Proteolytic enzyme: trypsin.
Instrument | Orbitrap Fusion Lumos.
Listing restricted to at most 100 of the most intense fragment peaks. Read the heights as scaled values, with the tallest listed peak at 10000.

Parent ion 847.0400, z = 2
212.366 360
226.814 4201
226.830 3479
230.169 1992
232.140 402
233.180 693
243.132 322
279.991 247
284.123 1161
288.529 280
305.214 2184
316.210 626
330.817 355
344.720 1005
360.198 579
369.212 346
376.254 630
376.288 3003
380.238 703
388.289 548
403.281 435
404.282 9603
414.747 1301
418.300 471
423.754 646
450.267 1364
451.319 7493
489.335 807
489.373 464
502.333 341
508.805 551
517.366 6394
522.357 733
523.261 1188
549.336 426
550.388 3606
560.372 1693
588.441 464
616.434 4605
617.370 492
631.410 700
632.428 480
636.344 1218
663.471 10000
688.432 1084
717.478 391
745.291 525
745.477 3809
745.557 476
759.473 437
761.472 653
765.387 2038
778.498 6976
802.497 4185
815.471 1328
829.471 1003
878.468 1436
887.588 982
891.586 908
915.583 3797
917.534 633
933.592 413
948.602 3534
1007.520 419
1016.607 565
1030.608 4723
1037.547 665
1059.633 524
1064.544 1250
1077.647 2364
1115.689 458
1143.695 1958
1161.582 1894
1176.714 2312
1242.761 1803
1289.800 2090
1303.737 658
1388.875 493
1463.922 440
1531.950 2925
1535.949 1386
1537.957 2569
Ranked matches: {"(+304.21)-VIVEGIN(+0.98)LVK(+304.21)": "99%"}
Modifications: a TMTpro tag on the N-terminus, deamidation on N7 and a TMTpro tag on K10; Explained intensity: 62%; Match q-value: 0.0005
Peak identities: y3 = 663.471, b1 = 404.282, y1 = 451.319, y4 = 778.498, b2 = 517.366, b7 = 1030.608, b3 = 616.434, b5 = 802.497, b4 = 745.477, b6 = 915.583, y2 = 550.388, y6 = 948.602, a1 = 376.288, y7 = 1077.647, y8 = 1176.714, whole tag = 305.214, y9 = 1289.800, b8 = 1143.695, b9 = 1242.761, a6 = 887.588, y5 = 891.586, y4-NH3 = 761.472, y7-H2O = 1059.633, a2 = 489.373, a3 = 588.441, a4 = 717.478